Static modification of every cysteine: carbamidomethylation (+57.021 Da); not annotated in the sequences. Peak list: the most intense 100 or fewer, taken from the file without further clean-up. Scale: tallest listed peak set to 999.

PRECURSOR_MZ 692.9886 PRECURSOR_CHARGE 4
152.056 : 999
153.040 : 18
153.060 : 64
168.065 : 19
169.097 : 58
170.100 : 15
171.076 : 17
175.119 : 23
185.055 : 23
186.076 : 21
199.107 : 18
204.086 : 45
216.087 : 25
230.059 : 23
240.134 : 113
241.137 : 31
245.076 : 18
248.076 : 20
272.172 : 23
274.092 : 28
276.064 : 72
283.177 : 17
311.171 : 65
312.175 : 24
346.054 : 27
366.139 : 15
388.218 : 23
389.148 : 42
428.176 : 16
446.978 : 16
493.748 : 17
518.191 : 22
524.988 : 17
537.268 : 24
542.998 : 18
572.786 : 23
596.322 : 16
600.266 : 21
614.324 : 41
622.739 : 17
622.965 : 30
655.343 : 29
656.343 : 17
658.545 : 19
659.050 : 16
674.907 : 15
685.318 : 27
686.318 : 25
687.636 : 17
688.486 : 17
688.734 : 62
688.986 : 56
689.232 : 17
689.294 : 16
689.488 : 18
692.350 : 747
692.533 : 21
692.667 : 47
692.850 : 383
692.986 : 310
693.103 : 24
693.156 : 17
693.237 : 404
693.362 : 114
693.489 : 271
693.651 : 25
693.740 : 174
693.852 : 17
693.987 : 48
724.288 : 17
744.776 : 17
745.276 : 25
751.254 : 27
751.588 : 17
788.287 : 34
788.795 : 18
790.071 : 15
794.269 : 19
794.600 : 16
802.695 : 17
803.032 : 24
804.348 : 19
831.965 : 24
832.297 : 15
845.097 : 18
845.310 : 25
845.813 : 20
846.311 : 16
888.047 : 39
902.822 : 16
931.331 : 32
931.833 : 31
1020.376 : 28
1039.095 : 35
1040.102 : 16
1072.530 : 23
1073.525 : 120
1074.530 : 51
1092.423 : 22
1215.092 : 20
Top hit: CDLEDDCGDNSDESHCEMHQCR (firm, 99%)
Mods: only the fixed ones | Chemical formula: C101H153N35O47S5 | Calculated monoisotopic mass: 2767.9262 Da | Explained intensity: 32% | Bond coverage: 12 of 21 | Residues the ladder does not order: C1-D2, D5-C7, D12-E13, S14-H15, C16-M18, H19-C21
Fragment ions:
693.237  precursor++++ isotope
692.986  precursor++++
693.489  precursor++++ 2nd isotope
693.740  precursor++++ 3rd isotope
276.064  b2
688.734  precursor-NH3++++
688.986  precursor-NH3++++ isotope
389.148  b3
788.287  y12++
931.331  y15++
931.833  y15++ isotope
1020.376  y7
751.254  y18+++
845.310  y13++
745.276  y11++ isotope
831.965  y20+++
175.119  y1
518.191  b4
600.266  y4
845.813  y13++ isotope
794.269  y19+++
788.795  y12++ isotope
689.488  precursor-NH3++++ 3rd isotope
744.776  y11++
688.486  precursor-H2O++++
689.232  precursor-NH3++++ 2nd isotope
622.739  y9++
751.588  y18+++ isotope
902.822  y14++
794.600  y19+++ isotope
846.311  y13++ 2nd isotope
832.297  y20+++ isotope

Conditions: Protein cleavage by trypsin. Fragmented using HCD.